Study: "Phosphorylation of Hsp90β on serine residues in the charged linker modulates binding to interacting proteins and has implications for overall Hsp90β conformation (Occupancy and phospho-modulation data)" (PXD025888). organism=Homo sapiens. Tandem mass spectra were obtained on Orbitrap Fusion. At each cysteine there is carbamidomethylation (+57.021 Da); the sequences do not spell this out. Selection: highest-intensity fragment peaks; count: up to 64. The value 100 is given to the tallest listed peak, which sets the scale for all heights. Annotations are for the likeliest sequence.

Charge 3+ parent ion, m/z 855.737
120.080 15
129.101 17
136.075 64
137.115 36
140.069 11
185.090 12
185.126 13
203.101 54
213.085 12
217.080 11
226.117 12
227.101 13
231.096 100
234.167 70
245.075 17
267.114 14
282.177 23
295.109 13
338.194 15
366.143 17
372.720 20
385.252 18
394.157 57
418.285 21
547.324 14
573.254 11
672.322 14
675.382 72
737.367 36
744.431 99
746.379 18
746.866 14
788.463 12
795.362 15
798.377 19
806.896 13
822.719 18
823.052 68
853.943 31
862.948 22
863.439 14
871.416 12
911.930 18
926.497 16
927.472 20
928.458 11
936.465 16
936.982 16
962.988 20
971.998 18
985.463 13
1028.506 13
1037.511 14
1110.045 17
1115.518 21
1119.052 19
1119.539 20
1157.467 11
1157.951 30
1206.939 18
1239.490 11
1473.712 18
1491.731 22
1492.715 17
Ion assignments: b2 at 231.096; y6 at 675.382; internal-PK(+8.01) at 234.167; precursor-H3PO4(3+) at 823.052; Y immonium at 136.075; b3 at 394.157; a2 at 203.101; y2 at 282.177; y14-H3PO4 at 1491.731; y16-H3PO4(2+) at 862.948; y3 at 418.285; y20-H3PO4(2+) M+1 at 1119.539; y20-H3PO4(2+) at 1119.052; y18-H3PO4(2+) at 971.998; y16(2+) at 911.930; y14-H3PO4(2+) at 746.379; internal-YMA at 366.143; y14-H3PO4 M+1 at 1492.715; F immonium at 120.080; y6(2+) at 338.194; y14(2+) at 795.362; y19-H3PO4(2+) at 1037.511; y16-H3PO4(2+) M+1 at 863.439; y4 at 547.324; internal-YM-CO at 267.114; y1 at 185.126; internal-YM at 295.109; y17(2+) at 985.463; b2-H2O at 213.085; y7 at 788.463
Peptide: TEYMAFPK(+8.01)PFES(+79.97)SSSIGAEK(+8.01)PR(+10.01) [35%]; or TEYMAFPK(+8.01)PFESS(+79.97)SSIGAEK(+8.01)PR(+10.01) [30%]; or TEYMAFPK(+8.01)PFESSSS(+79.97)IGAEK(+8.01)PR(+10.01) [15%]; or TEYMAFPK(+8.01)PFESSS(+79.97)SIGAEK(+8.01)PR(+10.01) [15%]
The fragments leave the site open.
From protein: Pericentriolar material 1 protein (PCM1, Q15154)
Neutral mass: 2564.189 Da